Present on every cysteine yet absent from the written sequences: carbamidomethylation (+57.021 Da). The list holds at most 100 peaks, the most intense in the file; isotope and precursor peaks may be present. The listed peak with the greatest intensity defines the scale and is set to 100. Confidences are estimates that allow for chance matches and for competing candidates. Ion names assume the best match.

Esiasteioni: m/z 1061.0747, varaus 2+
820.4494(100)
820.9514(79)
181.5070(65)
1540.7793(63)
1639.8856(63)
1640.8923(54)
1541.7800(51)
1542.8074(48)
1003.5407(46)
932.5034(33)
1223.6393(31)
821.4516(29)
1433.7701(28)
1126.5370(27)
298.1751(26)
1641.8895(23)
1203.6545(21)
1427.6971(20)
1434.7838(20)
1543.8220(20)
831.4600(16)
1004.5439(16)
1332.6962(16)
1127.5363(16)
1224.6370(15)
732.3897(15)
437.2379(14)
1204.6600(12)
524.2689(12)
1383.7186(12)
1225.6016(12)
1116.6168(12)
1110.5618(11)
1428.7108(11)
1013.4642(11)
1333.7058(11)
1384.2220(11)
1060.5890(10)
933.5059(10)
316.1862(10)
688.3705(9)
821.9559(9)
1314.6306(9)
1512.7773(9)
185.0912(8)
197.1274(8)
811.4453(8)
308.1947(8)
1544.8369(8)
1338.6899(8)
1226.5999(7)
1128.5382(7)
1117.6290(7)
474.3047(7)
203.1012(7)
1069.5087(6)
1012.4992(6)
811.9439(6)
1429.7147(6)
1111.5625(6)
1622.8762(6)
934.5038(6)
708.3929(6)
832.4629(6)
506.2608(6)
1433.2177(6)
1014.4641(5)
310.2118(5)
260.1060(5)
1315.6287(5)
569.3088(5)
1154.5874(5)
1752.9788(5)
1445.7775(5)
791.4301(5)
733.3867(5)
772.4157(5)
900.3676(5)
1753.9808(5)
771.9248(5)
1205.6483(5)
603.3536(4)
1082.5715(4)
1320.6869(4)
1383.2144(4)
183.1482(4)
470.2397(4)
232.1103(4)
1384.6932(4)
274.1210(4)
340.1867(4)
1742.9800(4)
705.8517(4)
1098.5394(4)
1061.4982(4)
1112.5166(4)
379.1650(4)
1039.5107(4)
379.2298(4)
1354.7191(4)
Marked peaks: none
Best hit: no peptide assigned

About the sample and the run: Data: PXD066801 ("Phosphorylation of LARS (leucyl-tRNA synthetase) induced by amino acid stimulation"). Species of origin: Homo sapiens. Sample conditions: strain: HEK293T; material: cells; genotype: overexpression of FLAG-tagged LARS; extract: anti-FLAG affinity purification, in-gel digest of LARS band. Protease: trypsin. The instrument in this experiment was Orbitrap Eclipse.